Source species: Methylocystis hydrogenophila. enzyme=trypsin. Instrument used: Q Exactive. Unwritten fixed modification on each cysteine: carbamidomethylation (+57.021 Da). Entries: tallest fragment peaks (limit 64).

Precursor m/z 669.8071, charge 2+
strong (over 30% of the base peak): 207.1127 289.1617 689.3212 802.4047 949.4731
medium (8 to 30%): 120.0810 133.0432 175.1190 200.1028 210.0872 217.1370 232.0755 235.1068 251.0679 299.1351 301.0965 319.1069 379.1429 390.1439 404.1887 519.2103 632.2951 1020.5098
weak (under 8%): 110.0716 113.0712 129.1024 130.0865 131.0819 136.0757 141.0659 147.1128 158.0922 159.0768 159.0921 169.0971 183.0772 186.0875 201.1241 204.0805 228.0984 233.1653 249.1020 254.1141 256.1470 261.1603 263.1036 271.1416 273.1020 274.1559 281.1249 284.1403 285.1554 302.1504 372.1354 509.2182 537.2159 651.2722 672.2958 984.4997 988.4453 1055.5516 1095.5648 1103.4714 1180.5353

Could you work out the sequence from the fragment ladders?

Precursor neutral mass is 1337.600 Da (m/z 669.8071, charge state 2+).

The y-ion series, read from the C-terminus, with a start of 19.018 (water plus a proton):
y1 175.1190: +156.1012 = R
y3 404.1887: +229.0697 = maybe D + N; order not shown
y4 519.2103: +115.0216 = D
y5 632.2951: +113.0848 = L/I
y6 689.3212: +57.0261 = G
y7 802.4047: +113.0835 = L/I
y8 949.4731: +147.0684 = F
y9 1020.5098: +71.0367 = A
y10 1180.5353: +160.0255 = C(+57.02)
What is left from the last y ion to MH+: 158.07 = maybe A + S, or G + T; order not shown

The b ladder begins at 1.007 (a proton) and is read from the N-terminus:
b2 159.0768: +158.0695 = maybe A + S, or G + T; order not shown
b3 319.1069: +160.0301 = C(+57.02)
b4 390.1439: +71.0370 = A
b5 537.2159: +147.0720 = F

These steps get as far as [gap 158.0695]CAFLGLD[gap 229.0697]R, leaving the gaps open. Mass does not tell L from I, so L stands for either.

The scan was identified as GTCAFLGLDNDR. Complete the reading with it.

- GT: calculated 158.069, observed 158.0695
- ND: calculated 229.070, observed 229.0697
The peptide's calculated mass is 1337.603 Da.

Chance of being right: 99%
Fragment matches:
- y6, 689.32
- y7, 802.40
- y8, 949.47
- y9, 1020.51
- C(cam) immonium, 133.04
- F immonium, 120.08
- b3-H2O, 301.10
- internal CAF, 379.14
- y5, 632.30
- y4, 519.21
- y1, 175.12
- y3, 404.19
- internal CA, 232.08
- b3, 319.11
- b4, 390.14
- y10, 1180.54
- b2, 159.08
- b2-H2O, 141.07
- internal CA-CO, 204.08
- internal FL-CO, 233.17
- y1-NH3, 158.09
- b5, 537.22
- internal FL, 261.16
- a5, 509.22
- a2, 131.08
- y6-NH3, 672.30
- b4-H2O, 372.14